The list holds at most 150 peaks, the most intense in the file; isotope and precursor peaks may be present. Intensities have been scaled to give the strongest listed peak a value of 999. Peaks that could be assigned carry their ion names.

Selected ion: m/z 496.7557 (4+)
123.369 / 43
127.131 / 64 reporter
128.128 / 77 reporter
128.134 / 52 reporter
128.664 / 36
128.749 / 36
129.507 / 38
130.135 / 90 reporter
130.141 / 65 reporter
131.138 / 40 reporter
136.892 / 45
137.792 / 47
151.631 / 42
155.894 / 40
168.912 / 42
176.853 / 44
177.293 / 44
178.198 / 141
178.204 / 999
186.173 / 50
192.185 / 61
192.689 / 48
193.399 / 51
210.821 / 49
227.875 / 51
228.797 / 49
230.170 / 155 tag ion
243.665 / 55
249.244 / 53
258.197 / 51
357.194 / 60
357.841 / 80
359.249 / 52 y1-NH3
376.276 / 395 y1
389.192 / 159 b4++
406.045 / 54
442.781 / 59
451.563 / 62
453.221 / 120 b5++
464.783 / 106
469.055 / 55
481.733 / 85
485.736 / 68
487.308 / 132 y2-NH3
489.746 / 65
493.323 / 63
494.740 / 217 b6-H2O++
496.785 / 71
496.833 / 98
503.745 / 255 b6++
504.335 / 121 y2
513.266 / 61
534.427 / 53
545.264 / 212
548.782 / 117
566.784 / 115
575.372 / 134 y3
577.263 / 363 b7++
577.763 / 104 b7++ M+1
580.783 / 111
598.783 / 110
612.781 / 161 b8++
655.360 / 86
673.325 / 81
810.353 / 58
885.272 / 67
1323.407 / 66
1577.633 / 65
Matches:
1. [+229.1629]-REM[+15.9949]DQTM[+15.9949]AANAQK[+229.1629] (confidence 0.99)
PTMs: a TMT 6/10/11-plex tag on the N-terminus, oxidation on M3, oxidation on M7 and a TMT 6/10/11-plex tag on K13; Elemental formula: C74[13C]8H140N22[15N]2O28S2; Monoisotopic mass: 1982.9919 Da; Matched intensity: 39%; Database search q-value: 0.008; Protein match: UMP-CMP kinase (Cmpk1, Q9DBP5); Protein's organism: Mus musculus; Observed mass: 1982.994 Da

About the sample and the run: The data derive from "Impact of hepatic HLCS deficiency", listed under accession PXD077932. This one is from Mus musculus. Liver lysed in 8 M urea/TEAB, digested with LysC and trypsin, TMT 10-plex labelled, basic pH reverse-phase fractionation into 24 fractions, each run 2 h on Easy nLC 1200 with Orbitrap Fusion Lumos, HCD MS2. Sample conditions: run type: fraction series; material: liver; genotype: Hlcs floxed; time: 24 h fasted; tmt mix: eGFP-injected control and iCre-injected Hlcs liver knockout; fraction: 24. The protease here was trypsin. The instrument was Orbitrap Fusion Lumos, and the fragmentation method was HCD.